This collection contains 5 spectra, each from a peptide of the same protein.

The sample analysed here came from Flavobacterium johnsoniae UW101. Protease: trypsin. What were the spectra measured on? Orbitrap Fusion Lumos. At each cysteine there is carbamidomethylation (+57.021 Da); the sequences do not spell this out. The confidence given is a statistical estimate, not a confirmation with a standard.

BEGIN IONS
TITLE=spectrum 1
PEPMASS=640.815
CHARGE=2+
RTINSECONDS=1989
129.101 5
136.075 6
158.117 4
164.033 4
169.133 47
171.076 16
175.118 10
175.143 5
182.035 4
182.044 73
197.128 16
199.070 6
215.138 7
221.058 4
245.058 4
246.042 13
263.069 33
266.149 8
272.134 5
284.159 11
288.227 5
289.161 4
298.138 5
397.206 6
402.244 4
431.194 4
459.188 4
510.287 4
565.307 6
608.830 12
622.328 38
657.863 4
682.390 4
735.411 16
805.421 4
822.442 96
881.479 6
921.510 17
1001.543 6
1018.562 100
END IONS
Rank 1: DM[Oxidation]PVSIGYLNR (almost certain)
Annotated peaks:
- y1, 175.12
- y2, 289.16
- y3, 402.24
- y4, 565.31
- y5, 622.33
- y6, 735.41
- y7, 822.44
- y8, 921.51
- y9, 1018.56
- b2, 263.07
- b4, 459.19
- y2-NH3, 272.13
- y7-NH3, 805.42
- y9-NH3, 1001.54
- b2-CH4SO, 199.07
- b2-H2O, 245.06
- a4, 431.19
- int(PV-CO), 169.13
- int(PV), 197.13
- int(PVS-H2O), 266.15
- int(PVS), 284.16
- immonium Y, 136.08

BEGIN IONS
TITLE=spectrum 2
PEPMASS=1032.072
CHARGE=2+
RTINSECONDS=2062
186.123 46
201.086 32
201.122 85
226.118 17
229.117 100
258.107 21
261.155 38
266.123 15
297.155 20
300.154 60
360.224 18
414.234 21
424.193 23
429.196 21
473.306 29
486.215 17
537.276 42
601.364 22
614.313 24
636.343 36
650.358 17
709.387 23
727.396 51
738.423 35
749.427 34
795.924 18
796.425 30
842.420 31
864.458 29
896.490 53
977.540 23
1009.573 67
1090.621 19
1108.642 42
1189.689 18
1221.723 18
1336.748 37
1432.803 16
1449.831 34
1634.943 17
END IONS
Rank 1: DLAEGKLDIVIGTHQLVNK (almost certain)
Annotated peaks:
- y2, 261.16
- y3, 360.22
- y4, 473.31
- y5, 601.36
- y6, 738.42
- y8, 896.49
- y9, 1009.57
- y10, 1108.64
- y11, 1221.72
- y12, 1336.75
- y13, 1449.83
- y15, 1634.94
- b2, 229.12
- b3, 300.15
- b4, 429.20
- b5, 486.22
- b6, 614.31
- b7, 727.40
- b8, 842.42
- b15++, 795.92
- y10-H2O, 1090.62
- y13-NH3, 1432.80
- b7-H2O, 709.39
- a2, 201.12
- int(GK), 186.12
- int(AE), 201.09
- int(AEG), 258.11
- int(HQ), 266.12
- int(GKLD), 414.23
- int(GTHQ), 424.19
- b15++ isotope, 796.43

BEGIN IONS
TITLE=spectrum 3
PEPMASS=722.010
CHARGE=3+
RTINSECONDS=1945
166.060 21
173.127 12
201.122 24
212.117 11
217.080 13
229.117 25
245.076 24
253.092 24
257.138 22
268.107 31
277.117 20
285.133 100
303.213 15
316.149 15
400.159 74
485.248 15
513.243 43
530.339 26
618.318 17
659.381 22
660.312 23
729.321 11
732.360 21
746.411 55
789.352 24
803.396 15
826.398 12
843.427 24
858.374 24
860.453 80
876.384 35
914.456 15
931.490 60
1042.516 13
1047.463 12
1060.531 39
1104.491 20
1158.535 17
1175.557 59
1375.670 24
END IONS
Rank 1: FHDIFESLDEANSENIRK (almost certain)
Annotated peaks:
- y2, 303.21
- y4, 530.34
- y5, 659.38
- y6, 746.41
- y7, 860.45
- y8, 931.49
- y9, 1060.53
- y10, 1175.56
- y12, 1375.67
- y14++, 826.40
- b2, 285.13
- b3, 400.16
- b4, 513.24
- b5, 660.31
- b6, 789.35
- b7, 876.38
- b9, 1104.49
- y7-NH3, 843.43
- y8-NH3, 914.46
- y9-H2O, 1042.52
- y10-NH3, 1158.54
- b7-H2O, 858.37
- a2, 257.14
- a4, 485.25
- int(SL-CO), 173.13
- int(SL), 201.12
- int(ES), 217.08
- int(DI), 229.12
- int(DE), 245.08
- int(HD), 253.09
- int(FE), 277.12
- int(SLD), 316.15

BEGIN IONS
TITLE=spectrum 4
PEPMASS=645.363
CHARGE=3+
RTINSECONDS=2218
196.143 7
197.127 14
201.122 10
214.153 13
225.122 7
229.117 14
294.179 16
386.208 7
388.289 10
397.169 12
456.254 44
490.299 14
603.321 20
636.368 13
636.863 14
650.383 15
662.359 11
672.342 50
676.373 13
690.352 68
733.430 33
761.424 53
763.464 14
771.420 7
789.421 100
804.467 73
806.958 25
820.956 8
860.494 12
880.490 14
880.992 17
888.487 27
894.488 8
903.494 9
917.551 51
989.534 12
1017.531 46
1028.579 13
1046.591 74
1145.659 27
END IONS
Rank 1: RALDFSVVELASRPVFK (almost certain)
Annotated peaks:
- y2, 294.18
- y3++, 197.13
- y4, 490.30
- y6, 733.43
- y7, 804.47
- y8, 917.55
- y9, 1046.59
- y10, 1145.66
- b4, 456.25
- b5, 603.32
- b6, 690.35
- b7, 789.42
- b8, 888.49
- b9, 1017.53
- b14++, 771.42
- b15++, 820.96
- b16++, 894.49
- y9-H2O, 1028.58
- y16-H2O++, 880.49
- b6-H2O, 672.34
- b7-H2O++, 386.21
- a6, 662.36
- a7, 761.42
- a8, 860.49
- a9, 989.53
- int(LD-CO), 201.12
- int(LD), 229.12
- y16-H2O++ isotope, 880.99

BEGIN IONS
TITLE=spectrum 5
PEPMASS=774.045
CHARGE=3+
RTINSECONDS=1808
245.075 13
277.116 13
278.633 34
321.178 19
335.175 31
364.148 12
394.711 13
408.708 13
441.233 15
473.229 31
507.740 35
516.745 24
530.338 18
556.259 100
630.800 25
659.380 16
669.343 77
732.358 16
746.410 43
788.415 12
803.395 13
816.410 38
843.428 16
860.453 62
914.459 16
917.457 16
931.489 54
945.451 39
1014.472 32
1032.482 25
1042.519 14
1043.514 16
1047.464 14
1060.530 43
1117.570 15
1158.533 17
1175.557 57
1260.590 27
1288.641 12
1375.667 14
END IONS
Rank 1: RFHDIFESLDEANSENIRK (almost certain)
Annotated peaks:
- y4, 530.34
- y5, 659.38
- y6, 746.41
- y7, 860.45
- y8, 931.49
- y9, 1060.53
- y10, 1175.56
- y11, 1288.64
- y12, 1375.67
- b3, 441.23
- b4, 556.26
- b4++, 278.63
- b5, 669.34
- b5++, 335.18
- b6, 816.41
- b6++, 408.71
- b7, 945.45
- b7++, 473.23
- b8, 1032.48
- b8++, 516.75
- b10, 1260.59
- b10++, 630.80
- y7-NH3, 843.43
- y8-NH3, 914.46
- y9-H2O, 1042.52
- y9-NH3, 1043.51
- y10-NH3, 1158.53
- b8-H2O, 1014.47
- b8-H2O++, 507.74
- a6, 788.42
- a7, 917.46
- int(DE), 245.08
- int(FE), 277.12
- int(FES), 364.15

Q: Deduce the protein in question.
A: Transcription-repair-coupling factor (mfd, A5FKM8).

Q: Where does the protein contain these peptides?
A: RALDFSVVELASRPVFK (301-317), RFHDIFESLDEANSENIRK (365-383), FHDIFESLDEANSENIRK (366-383), DMPVSIGYLNR (636-646), DLAEGKLDIVIGTHQLVNK (659-677).

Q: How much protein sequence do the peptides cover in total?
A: Covered residues: 66/1121 (6%).